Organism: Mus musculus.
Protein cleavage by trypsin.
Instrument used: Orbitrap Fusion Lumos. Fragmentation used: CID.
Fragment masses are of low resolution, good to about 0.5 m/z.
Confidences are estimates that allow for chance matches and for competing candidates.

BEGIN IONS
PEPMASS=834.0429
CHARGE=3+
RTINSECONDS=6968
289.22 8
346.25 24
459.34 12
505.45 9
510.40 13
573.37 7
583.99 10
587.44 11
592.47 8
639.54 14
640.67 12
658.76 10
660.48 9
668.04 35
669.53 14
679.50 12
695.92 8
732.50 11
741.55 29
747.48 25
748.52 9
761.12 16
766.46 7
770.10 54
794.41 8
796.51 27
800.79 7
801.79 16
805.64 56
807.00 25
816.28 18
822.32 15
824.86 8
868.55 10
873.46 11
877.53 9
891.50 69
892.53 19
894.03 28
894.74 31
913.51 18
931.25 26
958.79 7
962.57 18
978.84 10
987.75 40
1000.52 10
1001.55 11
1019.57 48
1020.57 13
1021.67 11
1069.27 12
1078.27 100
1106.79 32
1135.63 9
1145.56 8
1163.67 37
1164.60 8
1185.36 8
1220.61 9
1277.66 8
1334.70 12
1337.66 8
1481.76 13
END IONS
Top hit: (tmt)-FQSSSM(ox)SYGGGFGAGSC(cam)QLGGGR - confident
Modified residues: a TMT 6/10/11-plex tag on the N-terminus, oxidation on M6 and carbamidomethylation on C17; Precursor error: -1.6 ppm; Bond coverage: 18 of 22; Source protein: Keratin, type I cytoskeletal 13 (Krt13, P08730); Residues: 5-27; Species: Mus musculus
Annotation:
- 289.22: y3
- 346.25: y4
- 459.34: y5
- 587.44: y6
- 747.48: y7
- 891.50: y9
- 962.57: y10
- 1019.57: y11
- 510.40: y11 2+
- 583.99: y12 2+
- 1337.66: y15
- 669.53: y15 2+
- 794.41: y17 2+
- 505.45: b2
- 592.47: b3
- 679.50: b4
- 766.46: b5
- 913.51: b6
- 1000.52: b7
- 1220.61: b9
- 1277.66: b10
- 639.54: b10 2+
- 1334.70: b11
- 668.04: b11 2+
- 1481.76: b12
- 741.55: b12 2+
- 770.10: b13 2+
- 805.64: b14 2+
- 877.53: b16 2+
- 1078.27: b19 2+
- 1106.79: b20 2+
- 873.46: y9-H2O
- 1001.55: y11-H2O
- 660.48: y15-H2O 2+
- 1145.56: b8-H2O
- 732.50: b12-H2O 2+
- 761.12: b13-H2O 2+
- 796.51: b14-H2O 2+
- 824.86: b15-H2O 2+
- 1069.27: b19-H2O 2+
- 1163.67: b22 2+ or b8
- 748.52: y7 isotope
- 892.53: y9 isotope
- 1020.57: y11 isotope